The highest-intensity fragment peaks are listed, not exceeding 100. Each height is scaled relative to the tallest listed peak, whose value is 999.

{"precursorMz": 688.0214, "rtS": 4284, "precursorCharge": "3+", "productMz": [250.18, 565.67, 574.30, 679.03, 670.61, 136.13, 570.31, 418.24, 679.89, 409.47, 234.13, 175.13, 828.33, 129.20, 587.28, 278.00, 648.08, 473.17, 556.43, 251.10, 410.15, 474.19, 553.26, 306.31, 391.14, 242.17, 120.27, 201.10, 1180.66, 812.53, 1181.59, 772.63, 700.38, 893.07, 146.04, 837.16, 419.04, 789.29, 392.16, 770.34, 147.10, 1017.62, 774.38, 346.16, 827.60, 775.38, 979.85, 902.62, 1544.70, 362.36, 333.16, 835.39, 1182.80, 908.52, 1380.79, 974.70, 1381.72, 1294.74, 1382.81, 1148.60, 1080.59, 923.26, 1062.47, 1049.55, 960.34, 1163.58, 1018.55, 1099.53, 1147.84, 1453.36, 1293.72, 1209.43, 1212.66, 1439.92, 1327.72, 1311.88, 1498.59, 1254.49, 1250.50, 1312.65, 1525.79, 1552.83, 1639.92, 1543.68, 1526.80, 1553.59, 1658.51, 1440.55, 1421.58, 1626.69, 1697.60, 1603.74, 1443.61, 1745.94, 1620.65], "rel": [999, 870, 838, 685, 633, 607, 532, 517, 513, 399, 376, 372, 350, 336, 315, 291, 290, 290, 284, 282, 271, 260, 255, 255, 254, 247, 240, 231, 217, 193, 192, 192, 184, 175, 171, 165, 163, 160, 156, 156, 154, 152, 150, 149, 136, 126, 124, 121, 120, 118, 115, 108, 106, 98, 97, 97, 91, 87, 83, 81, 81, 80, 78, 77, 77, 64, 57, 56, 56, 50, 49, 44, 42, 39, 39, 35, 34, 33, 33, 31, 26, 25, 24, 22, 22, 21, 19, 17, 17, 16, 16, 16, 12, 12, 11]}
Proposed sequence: NYLQYSLYDQAEKLVSK (near certain)
Formula: C94H144N22O30 | Theoretical neutral mass: 2061.0419 Da | Error: +0.2 ppm | Cleavages seen: 13 of 16 | Protein's organism: Xenopus laevis | Order taken from the database: A11-E12, K13-L14, S16-K17
Peaks accounted for:
y1-H2O	129.20
imm. Y	136.13
y2	234.13
a2	250.18
b2	278.00
y3	333.16
b3	391.14
y5-H2O	556.43
y5	574.30
y13^2+	772.63
y7	774.38
y14-H2O^2+	827.60
y15^2+	893.07
y8	902.62
y16^2+	974.70
y9	1017.62
y9 isotope	1018.55
y10-NH3	1163.58
y10	1180.66
y10 isotope	1181.59
y11	1293.72
y12	1380.79
y12 isotope	1381.72
y13-H2O	1525.79
y13-H2O isotope	1526.80
y13	1543.68

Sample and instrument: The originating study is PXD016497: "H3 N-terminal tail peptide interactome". Source species: Xenopus laevis. Sample details: material: egg extract; extract: biotinylated H3.3 N-terminal tail peptide pull-down, streptavidin beads. Proteins were cut into peptides with trypsin. Setup: Orbitrap Fusion, HCD. Low-resolution MS/MS; allow 0.5 m/z on fragment masses.